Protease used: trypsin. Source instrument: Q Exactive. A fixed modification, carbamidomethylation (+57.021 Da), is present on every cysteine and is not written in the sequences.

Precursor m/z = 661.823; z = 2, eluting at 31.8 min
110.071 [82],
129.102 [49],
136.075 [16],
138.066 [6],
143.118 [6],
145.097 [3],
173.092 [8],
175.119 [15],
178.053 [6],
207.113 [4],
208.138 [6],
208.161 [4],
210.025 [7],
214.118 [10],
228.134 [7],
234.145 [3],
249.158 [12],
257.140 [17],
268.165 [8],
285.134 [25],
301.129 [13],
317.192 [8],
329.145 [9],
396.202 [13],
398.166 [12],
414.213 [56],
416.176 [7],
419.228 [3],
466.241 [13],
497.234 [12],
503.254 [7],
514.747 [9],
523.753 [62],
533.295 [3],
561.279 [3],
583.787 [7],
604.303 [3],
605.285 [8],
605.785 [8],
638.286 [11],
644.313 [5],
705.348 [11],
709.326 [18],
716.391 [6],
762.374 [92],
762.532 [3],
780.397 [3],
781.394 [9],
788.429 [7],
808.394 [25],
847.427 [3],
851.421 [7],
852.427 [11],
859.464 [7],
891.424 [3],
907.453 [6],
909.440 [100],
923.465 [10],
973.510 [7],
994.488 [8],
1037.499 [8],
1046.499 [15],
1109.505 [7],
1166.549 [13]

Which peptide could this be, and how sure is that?
LYHFGTTGEAAR (90%)

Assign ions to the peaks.
175.119 [y1]; 317.192 [y3]; 503.254 [y5]; 604.303 [y6]; 705.348 [y7]; 762.374 [y8]; 909.440 [y9]; 1046.499 [y10]; 523.753 [y10²⁺]; 605.285 [y11²⁺]; 414.213 [b3]; 561.279 [b4]; 891.424 [y9-H2O]; 514.747 [y10-H2O²⁺]; 396.202 [b3-H2O]; 249.158 [a2]; 257.140 [int. HF-CO]; 285.134 [int. HF]; 301.129 [int. YH]; 329.145 [int. GEAA]; 110.071 [immonium H]; 136.075 [immonium Y]; 605.785 [y11²⁺ iso1]